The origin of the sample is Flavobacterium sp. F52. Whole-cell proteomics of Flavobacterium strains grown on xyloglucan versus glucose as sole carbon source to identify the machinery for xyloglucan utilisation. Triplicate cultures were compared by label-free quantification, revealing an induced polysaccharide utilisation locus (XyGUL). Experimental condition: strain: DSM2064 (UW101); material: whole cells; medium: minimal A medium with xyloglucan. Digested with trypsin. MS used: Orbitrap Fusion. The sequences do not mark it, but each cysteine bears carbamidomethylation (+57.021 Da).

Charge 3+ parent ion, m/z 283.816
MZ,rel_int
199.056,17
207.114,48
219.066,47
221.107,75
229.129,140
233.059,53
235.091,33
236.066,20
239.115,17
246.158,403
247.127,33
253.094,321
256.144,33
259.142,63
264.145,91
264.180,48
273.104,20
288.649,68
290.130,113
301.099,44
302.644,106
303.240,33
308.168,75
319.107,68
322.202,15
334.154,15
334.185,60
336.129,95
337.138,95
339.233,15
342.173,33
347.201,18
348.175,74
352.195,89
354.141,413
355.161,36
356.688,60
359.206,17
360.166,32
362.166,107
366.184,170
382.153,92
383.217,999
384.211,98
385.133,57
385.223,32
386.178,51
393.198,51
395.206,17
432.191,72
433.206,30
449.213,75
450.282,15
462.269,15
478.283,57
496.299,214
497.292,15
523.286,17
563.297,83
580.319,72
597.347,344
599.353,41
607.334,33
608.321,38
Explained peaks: y2 +AR = 246.158, y3 +H = 383.217, y4 +L = 496.299, y5 +T = 597.347, b2 +DH = 253.094, b3 +T = 354.141, b5++ +LH = 302.644, y2-NH3 = 229.129, y3-NH3 = 366.184, y5-NH3 = 580.319, b3-H2O = 336.129, b4-H2O = 449.213, internal HT = 239.115
Peptide call: DHTLHAR [0.99]
Modifications: none; Chemical formula: C35H56N14O11; Intensity explained: 58%; Bond coverage: 4 of 6; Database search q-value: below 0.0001